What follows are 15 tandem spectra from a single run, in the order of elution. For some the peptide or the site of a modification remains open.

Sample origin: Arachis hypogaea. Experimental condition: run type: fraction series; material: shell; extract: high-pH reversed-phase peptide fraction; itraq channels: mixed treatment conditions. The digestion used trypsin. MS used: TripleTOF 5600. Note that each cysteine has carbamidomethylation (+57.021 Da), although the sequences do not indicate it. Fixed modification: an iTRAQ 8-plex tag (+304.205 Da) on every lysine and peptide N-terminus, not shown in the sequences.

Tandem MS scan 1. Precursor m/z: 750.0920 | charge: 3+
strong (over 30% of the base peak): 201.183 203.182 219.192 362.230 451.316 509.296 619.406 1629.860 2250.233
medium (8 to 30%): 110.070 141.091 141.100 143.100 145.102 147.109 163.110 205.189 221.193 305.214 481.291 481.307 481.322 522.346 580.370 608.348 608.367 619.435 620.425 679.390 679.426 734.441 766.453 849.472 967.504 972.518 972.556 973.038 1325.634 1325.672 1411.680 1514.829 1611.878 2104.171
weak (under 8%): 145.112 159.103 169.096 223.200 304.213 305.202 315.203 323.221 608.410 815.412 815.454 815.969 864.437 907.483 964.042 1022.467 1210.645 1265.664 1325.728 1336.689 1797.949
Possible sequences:
#1 GFVASNSKDDPAK (99%)
Assigned peaks:
ion	m/z
y3	619.406
b10	1629.860
b2	509.296
y1	451.316
b1	362.230
b3	608.367
b9	1514.829
a2	481.307
a3	580.370
b7	967.504
y5	849.472
b5	766.453
b10-H2O	1611.878
y4	734.441
y2	522.346
b10 2+	815.454
b12	1797.949

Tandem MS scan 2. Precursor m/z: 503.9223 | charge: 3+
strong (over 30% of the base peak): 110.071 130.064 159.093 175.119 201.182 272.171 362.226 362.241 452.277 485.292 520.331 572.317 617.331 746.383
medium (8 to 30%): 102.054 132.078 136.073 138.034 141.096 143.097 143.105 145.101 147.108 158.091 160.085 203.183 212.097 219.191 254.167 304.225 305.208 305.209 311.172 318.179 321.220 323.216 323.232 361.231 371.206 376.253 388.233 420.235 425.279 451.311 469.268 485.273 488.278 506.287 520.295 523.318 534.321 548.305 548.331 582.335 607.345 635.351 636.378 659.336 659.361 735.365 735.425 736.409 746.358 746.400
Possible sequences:
#1 GWSESSSPNVR (99%)
Assigned peaks:
ion	m/z
y1	175.119
y4	485.292
Imm-W	159.093
y5	572.317
y7	746.383
b3-H2O	617.331
b2	548.305
y1-NH3	158.091
y6	659.336
b3	635.351
y3	388.233
a3	607.345
y3-NH3	371.206
internal-PNV	311.172

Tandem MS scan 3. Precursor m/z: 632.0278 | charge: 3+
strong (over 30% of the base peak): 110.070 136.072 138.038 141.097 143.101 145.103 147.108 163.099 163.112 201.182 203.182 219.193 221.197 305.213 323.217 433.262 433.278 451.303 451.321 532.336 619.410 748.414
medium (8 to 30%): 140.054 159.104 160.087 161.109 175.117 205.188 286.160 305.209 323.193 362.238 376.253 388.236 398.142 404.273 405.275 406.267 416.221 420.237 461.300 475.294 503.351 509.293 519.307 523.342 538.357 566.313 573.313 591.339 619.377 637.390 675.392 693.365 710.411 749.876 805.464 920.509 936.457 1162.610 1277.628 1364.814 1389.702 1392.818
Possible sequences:
#1 QVTDTAQNIPAK (90%)
Assigned peaks:
ion	m/z
y1	451.321
y3	619.410
b1	433.278
b4	748.414
cleaved tag	305.213
b2	532.336
b6	920.509
b8	1162.610
a1	405.275

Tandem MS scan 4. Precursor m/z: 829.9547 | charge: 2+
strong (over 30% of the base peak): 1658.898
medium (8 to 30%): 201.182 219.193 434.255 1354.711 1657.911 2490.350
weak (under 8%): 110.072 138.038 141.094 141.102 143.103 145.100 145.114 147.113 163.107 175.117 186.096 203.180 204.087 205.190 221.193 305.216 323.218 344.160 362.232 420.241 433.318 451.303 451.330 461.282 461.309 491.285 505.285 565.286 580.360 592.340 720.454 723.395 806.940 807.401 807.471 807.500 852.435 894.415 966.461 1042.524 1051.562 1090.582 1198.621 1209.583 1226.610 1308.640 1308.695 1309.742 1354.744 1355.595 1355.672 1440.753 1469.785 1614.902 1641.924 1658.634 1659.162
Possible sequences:
#1 GVMMENIEK (90%)
Assigned peaks:
ion	m/z
b1	362.232
y1	451.330
cleaved tag	305.216
b2	461.309
b5	852.435
b3	592.340
y7	1198.621
b4	723.395
b6	966.461
y2	580.360
y4	807.500
a2	433.318

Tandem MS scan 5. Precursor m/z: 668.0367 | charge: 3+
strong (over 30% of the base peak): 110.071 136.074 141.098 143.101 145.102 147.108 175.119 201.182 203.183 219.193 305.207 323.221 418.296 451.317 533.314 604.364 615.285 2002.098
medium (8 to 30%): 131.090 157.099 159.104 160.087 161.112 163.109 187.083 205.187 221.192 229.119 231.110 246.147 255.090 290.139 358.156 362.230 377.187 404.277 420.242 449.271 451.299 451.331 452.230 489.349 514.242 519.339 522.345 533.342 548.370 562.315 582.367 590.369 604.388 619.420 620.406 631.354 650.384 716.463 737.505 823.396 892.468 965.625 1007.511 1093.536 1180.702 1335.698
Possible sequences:
#1 KIDVDLEEYNR (90%)
Assigned peaks:
ion	m/z
Imm-Y	136.074
y1	175.119
precursor	2002.098
b5 2+	590.369
y3	452.230
b3	965.625
y6	823.396
b1	737.505

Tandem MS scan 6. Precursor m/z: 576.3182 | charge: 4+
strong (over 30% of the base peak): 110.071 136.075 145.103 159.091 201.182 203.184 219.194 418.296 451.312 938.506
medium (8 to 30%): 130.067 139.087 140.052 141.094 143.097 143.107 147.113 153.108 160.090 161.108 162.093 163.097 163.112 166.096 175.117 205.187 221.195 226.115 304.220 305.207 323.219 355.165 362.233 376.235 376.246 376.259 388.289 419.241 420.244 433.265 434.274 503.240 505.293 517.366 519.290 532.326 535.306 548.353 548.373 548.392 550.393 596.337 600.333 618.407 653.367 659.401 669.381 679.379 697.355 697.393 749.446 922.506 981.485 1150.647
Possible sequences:
#1 AGYTPQEEVAIYQPK (99%)
Assigned peaks:
ion	m/z
Imm-Y	136.075
y1	451.312
b1	376.246
b4-H2O	679.379
b4	697.393
a4	669.381
y3-NH3	659.401
y4 2+	420.244
b6	922.506
b2	433.265
y2	548.373
b3	596.337

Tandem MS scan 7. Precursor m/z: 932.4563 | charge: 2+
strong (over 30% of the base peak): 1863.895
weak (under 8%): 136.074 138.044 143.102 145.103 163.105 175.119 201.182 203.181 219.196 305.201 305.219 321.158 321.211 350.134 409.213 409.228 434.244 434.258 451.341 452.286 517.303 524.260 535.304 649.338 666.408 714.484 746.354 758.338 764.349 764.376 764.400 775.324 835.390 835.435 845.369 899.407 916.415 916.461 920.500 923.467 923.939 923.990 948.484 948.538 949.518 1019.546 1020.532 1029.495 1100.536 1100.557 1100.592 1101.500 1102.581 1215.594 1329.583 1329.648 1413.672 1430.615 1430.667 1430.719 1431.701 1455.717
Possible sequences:
#1 ETNDAIASAYDAYR (99%)
Assigned peaks:
ion	m/z
precursor	1863.895
b1	434.258
y3	409.213
y8	916.415
y10	1100.536
precursor-H2O 2+	923.467
b4	764.376
y1	175.119
precursor-NH3 2+	923.939
y9	1029.495
b11	1455.717
b3	649.338
y13	1430.667
y7	845.369
y2-NH3	321.158
b2	535.304
y6	758.338
y8-NH3	899.407
b4-H2O	746.354
Imm-Y	136.074
b7	1019.546
a6	920.500
y12	1329.583
b6	948.484
internal-AYD	350.134
b2-H2O	517.303

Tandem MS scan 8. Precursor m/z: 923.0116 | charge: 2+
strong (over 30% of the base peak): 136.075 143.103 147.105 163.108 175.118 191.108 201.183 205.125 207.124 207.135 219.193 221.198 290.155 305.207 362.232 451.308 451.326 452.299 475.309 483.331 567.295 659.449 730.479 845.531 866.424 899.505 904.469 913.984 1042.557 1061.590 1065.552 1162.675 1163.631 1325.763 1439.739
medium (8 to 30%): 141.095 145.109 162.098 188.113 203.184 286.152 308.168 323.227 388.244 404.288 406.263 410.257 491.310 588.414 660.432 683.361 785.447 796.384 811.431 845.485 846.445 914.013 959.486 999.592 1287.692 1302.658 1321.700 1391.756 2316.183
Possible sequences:
#1 TNYYITQQLIQR (90%)
Assigned peaks:
ion	m/z
y11	1439.739
y1	175.118
y9	1162.675
Imm-Y	136.075
b6-H2O	1042.557
b4	846.445
precursor-H2O 2+	914.013
b1	406.263
y2-NH3	286.152
y6	785.447
b3	683.361
y8	999.592

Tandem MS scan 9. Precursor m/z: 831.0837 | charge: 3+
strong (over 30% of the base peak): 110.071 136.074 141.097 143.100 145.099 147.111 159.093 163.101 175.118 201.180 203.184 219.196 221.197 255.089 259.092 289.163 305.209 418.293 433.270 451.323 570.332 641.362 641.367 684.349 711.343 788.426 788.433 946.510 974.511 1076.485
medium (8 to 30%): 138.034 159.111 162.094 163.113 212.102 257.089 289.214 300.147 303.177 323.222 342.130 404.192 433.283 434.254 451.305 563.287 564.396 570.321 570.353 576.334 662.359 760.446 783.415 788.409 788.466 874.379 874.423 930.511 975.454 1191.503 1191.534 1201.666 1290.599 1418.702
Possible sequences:
#1 QHAFWVQVDTTYYNTASR (99%)
Assigned peaks:
ion	m/z
Imm-W	159.093
b2	570.332
b1	433.270
Imm-H	110.071
b4	788.433
y9	1076.485
b3	641.367
b5	974.511
y1	175.118
y6	711.343
Imm-Y	136.074
y10	1191.534
y11	1290.599
y8	975.454
b7	1201.666
a4	760.446

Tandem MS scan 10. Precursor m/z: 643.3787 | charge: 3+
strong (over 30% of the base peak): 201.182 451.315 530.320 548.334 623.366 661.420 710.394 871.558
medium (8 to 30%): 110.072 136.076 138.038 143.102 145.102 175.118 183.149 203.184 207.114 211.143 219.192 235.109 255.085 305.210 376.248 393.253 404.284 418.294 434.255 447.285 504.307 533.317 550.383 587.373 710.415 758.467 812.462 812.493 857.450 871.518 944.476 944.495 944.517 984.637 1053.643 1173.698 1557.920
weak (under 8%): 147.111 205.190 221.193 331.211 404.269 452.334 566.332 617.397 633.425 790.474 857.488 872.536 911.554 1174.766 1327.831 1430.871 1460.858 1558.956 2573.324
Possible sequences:
#1 AATLPLLSFSGDK (99%)
Assigned peaks:
ion	m/z
b4	661.420
y1	451.315
b6	871.558
b3	548.334
y3	623.366
b3-H2O	530.320
y4	710.394
b2	447.285
b1	376.248
cleaved tag	305.210
internal-SF-CO	207.114
internal-LP	211.143
y6	944.495
b5	758.467
internal-LP-CO	183.149
b8-H2O	1053.643
internal-SF	235.109
b7	984.637
a4	633.425

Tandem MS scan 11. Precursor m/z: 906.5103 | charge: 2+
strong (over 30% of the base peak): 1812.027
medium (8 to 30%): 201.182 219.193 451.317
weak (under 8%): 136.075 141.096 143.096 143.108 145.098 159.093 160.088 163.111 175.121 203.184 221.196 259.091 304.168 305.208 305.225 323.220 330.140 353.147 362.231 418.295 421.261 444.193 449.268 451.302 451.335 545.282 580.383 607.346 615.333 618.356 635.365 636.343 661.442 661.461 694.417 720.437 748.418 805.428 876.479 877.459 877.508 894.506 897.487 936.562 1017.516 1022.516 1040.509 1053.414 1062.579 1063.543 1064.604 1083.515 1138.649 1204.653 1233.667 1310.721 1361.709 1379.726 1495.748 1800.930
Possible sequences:
#1 GSWLGAWGIEK (45%)
#2 GSWLGAWGLEK (45%)
Assigned peaks for the leading candidate:
ion	m/z
precursor	1812.027
y1	451.317
b2	449.268
b4	748.418
y7	1064.604
Imm-W	159.093
b10	1361.709
a3	607.346
y5	936.562
b6	876.479
a4	720.437
b7	1062.579
b1	362.231

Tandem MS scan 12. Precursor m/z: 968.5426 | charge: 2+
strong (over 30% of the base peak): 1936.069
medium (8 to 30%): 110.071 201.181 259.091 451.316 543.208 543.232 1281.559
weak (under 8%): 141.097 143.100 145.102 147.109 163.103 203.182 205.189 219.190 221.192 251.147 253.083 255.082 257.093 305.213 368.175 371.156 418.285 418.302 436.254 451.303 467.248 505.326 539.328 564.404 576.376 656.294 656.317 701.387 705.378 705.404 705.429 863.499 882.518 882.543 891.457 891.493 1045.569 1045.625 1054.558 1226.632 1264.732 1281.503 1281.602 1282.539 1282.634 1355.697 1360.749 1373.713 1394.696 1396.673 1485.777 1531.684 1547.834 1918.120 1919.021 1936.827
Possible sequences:
#1 LSAEWYGNFLK (90%)
Assigned peaks:
ion	m/z
y1	451.316
b4	705.404
cleaved tag	305.213
b1	418.302
b2	505.326
y5	882.543
b5	891.493
a5	863.499
b3	576.376
y2	564.404
b6	1054.558
y8	1360.749
y6	1045.625
b10	1485.777

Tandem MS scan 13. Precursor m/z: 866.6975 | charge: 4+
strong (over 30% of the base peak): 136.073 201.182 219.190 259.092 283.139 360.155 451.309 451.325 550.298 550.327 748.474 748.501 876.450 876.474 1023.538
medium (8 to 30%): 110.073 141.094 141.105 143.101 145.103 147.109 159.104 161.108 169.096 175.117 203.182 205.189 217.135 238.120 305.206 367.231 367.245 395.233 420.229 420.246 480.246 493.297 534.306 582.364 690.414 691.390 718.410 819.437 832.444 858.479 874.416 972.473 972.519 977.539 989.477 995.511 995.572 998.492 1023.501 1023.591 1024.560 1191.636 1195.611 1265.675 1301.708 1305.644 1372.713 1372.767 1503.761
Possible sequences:
#1 TSGPATGFPANPFDFSAM(ox)SGLLNDPSIK (90%)
Assigned peaks:
ion	m/z
y4	748.474
y1	451.325
b8	1023.538
b7	876.474
internal-PAN	283.139
internal-PFD	360.155
b6	819.437
b10	1191.636
b5	718.410
y6	977.539
b2	493.297
a5	690.414
b7-H2O	858.479

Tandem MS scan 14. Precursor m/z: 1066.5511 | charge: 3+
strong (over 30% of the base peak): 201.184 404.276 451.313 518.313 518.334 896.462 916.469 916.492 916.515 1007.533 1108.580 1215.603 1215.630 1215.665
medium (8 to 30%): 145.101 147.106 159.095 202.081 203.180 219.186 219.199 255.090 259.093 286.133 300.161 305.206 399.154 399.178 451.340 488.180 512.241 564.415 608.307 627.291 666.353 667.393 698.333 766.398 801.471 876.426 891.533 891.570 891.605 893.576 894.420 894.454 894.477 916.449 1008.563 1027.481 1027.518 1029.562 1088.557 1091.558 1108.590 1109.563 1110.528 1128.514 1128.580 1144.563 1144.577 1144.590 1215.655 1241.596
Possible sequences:
#1 VNPWDIDAVADALNSALTMNDSEK (90%)
Assigned peaks:
ion	m/z
y1	451.313
b1	404.276
b2	518.334
b8	1215.630
b5	916.492
y5	896.462
b7	1144.590
y3	667.393
b6	1029.562
b4	801.471
y7-H2O	1110.528
y6	1027.518

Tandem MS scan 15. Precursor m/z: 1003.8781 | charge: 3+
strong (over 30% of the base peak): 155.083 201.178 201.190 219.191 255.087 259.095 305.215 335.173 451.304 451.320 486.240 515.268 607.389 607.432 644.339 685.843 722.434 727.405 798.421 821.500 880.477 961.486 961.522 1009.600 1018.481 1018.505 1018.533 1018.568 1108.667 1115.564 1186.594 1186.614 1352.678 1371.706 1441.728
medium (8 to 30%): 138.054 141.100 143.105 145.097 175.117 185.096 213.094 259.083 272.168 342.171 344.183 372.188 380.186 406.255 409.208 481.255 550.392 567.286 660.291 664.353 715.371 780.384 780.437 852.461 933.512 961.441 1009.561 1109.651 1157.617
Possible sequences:
#1 TSFSAYGPATTAVTEIVGMVDGVK (99%)
Assigned peaks:
ion	m/z
b5	798.421
y1	451.320
b7	1018.505
b9	1186.614
y4	722.434
b12-H2O	1441.728
y5	821.500
b8	1115.564
b4	727.405
b6	961.486
b1	406.255
y7	1009.561
y2	550.392
internal-TEI	344.183